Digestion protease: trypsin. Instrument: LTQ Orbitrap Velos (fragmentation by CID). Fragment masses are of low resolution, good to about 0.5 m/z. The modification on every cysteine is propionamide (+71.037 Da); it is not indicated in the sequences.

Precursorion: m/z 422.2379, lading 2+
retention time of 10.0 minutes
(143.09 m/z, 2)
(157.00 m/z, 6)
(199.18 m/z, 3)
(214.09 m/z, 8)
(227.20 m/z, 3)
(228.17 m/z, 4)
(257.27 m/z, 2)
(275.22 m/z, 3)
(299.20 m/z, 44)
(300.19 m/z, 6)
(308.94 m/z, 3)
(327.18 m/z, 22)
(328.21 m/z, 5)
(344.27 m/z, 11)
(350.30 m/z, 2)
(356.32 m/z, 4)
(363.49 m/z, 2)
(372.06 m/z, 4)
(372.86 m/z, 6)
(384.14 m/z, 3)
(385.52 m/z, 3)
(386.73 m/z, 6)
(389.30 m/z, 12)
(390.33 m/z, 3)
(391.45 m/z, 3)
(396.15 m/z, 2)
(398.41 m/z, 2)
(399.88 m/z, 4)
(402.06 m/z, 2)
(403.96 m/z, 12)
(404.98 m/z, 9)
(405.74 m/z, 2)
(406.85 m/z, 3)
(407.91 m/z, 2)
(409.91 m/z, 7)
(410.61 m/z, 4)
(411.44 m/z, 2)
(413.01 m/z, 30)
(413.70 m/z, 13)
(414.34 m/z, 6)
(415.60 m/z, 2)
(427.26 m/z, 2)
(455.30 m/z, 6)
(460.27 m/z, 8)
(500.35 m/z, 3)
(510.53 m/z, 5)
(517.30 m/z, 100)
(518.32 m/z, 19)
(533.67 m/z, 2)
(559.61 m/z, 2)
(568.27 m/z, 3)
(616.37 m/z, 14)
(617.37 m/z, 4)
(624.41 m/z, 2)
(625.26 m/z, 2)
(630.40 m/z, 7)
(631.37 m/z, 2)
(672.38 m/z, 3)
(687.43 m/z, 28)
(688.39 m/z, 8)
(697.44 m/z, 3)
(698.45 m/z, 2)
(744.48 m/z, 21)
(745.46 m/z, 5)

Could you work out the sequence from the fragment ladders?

Precursor m/z 422.2379 at 2+ works out to 842.461 Da neutral mass.

Starting from water plus a proton (19.018), the y series reads from the C-terminus:
y2 275.22: +256.20 = a mass that would fit K/Q + K/Q
y3 389.30: +114.08 = N
y4 460.27: +70.97 = A
y5 517.30: +57.03 = G
y6 630.40: +113.10 = L/I
y7 687.43: +57.03 = G
y8 744.48: +57.05 = G
The whole peptide (MH+) lies 98.99 above the last y ion, matching V

b series | from N-terminus | start H+ (1.007):
b ion 214.09: +213.08 = maybe G + R, or N + V; order not shown
b ion 327.18: +113.09 = L/I
b ion 455.30: +128.12 = maybe K/Q, or A + G; order not shown
b ion 697.44: +242.14 = maybe E + L/I, or K/Q + N; order not shown
How far from the last b ion to MH+ minus water? 128.02 = K/Q

From b 697.44, y 275.22 and the neutral mass: 128.18 = K/Q

This spectrum was matched to VGGIGANQK, which has a computed mass of 842.461 Da. The ladders do not distinguish L from I or K from Q.

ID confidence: 99%
Peak assignments:
m/z 214.09: b3
m/z 275.22: y2
m/z 299.20: a4
m/z 327.18: b4
m/z 344.27: y7(2+)
m/z 389.30: y3
m/z 390.33: y3 13C
m/z 413.01: precursor-18(2+)
m/z 455.30: b6
m/z 460.27: y4
m/z 517.30: y5
m/z 518.32: y5 13C
m/z 630.40: y6
m/z 631.37: y6 13C
m/z 687.43: y7
m/z 688.39: y7 13C
m/z 697.44: b8
m/z 744.48: y8
m/z 745.46: y8 13C